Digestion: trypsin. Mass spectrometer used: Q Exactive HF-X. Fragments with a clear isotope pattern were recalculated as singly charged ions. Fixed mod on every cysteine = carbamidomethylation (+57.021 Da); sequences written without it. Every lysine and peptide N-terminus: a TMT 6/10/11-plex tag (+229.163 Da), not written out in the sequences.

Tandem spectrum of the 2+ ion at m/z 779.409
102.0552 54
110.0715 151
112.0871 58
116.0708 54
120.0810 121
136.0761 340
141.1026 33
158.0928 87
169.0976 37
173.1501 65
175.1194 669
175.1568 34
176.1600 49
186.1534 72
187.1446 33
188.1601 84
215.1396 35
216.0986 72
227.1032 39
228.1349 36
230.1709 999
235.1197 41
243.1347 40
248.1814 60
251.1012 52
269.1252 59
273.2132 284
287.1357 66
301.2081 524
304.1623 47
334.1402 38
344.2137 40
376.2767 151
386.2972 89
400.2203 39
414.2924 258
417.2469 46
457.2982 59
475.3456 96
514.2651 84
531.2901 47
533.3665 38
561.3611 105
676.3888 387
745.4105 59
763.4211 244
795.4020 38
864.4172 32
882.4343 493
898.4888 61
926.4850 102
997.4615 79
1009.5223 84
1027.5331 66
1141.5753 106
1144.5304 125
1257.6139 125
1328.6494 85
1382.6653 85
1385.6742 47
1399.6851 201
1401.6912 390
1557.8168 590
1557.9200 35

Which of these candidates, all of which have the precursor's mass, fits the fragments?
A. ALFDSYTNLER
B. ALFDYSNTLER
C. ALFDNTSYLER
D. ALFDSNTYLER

A: ALFDSYTNLER. Matched b and y ions stand at 17 for A, 13 for B, 12 for C and 14 for D.

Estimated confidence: 99%
What each peak is: 175.1194 -> y1; 304.1623 -> y2; 417.2469 -> y3; 531.2901 -> y4; 795.4020 -> y6; 882.4343 -> y7; 997.4615 -> y8; 1144.5304 -> y9; 1257.6139 -> y10; 301.2081 -> b1; 414.2924 -> b2; 561.3611 -> b3; 676.3888 -> b4; 763.4211 -> b5; 926.4850 -> b6; 1027.5331 -> b7; 1141.5753 -> b8; 158.0928 -> y1-17; 287.1357 -> y2-17; 400.2203 -> y3-17; 514.2651 -> y4-17; 864.4172 -> y7-18; 745.4105 -> b5-18; 1009.5223 -> b7-18; 273.2132 -> a1; 386.2972 -> a2; 533.3665 -> a3; 898.4888 -> a6; 1557.8168 -> parent; 215.1396 -> LE-28 internal; 216.0986 -> TN internal; 228.1349 -> NL internal; 243.1347 -> LE internal; 251.1012 -> SY internal; 102.0552 -> immonium E; 112.0871 -> immonium R-17; 120.0810 -> immonium F; 136.0761 -> immonium Y; 230.1709 -> whole tag